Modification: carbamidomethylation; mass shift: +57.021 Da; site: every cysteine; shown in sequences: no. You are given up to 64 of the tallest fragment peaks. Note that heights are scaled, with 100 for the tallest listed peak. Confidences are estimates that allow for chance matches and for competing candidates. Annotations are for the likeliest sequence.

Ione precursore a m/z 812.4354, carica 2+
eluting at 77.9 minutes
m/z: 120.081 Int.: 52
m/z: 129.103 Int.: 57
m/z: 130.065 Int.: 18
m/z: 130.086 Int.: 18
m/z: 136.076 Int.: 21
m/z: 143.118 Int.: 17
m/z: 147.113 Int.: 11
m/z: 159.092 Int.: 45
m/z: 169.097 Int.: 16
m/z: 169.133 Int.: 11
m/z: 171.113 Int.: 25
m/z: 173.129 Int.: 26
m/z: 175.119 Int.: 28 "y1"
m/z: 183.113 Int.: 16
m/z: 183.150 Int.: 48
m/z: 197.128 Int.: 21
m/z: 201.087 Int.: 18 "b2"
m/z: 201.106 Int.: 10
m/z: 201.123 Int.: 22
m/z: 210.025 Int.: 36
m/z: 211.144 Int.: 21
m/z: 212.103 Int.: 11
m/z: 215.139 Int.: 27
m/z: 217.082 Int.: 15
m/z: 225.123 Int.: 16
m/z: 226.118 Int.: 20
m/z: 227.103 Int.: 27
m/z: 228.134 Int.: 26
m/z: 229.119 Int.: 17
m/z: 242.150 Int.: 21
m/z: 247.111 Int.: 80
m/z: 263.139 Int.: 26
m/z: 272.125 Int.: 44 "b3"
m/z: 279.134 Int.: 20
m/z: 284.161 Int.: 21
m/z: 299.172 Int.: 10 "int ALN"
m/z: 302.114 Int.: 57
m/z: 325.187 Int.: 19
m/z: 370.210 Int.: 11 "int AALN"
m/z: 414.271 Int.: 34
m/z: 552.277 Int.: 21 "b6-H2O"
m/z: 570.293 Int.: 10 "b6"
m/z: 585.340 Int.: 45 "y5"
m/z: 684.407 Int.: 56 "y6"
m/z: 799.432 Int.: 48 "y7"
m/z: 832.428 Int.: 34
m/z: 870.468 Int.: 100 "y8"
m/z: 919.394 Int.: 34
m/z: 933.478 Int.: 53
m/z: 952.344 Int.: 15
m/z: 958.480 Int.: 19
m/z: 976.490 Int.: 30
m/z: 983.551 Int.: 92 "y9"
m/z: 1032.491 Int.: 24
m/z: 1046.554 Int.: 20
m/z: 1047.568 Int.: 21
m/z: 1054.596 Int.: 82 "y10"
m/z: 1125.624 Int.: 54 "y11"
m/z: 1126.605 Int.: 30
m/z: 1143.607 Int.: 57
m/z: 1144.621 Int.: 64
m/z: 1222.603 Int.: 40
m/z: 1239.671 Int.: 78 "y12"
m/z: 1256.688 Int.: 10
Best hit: EAALNAALADVPELAR (prob. 0.99)
Mods: none; Calculated mass: 1622.8628 Da; Precursor error: -4.0 ppm; Share of listed intensity explained: 34%; Taxon: Homo sapiens; Neutral mass: 1622.856 Da; Stretches of unproven order: E1-A2, P12-A15

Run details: Sample species: Homo sapiens. Sample details: material: lung tissue; clinical group: lung adenocarcinoma tumor; method: nanoLC-MS/MS, Q Exactive Plus, data-dependent, label-free. Fragmentation was done with HCD.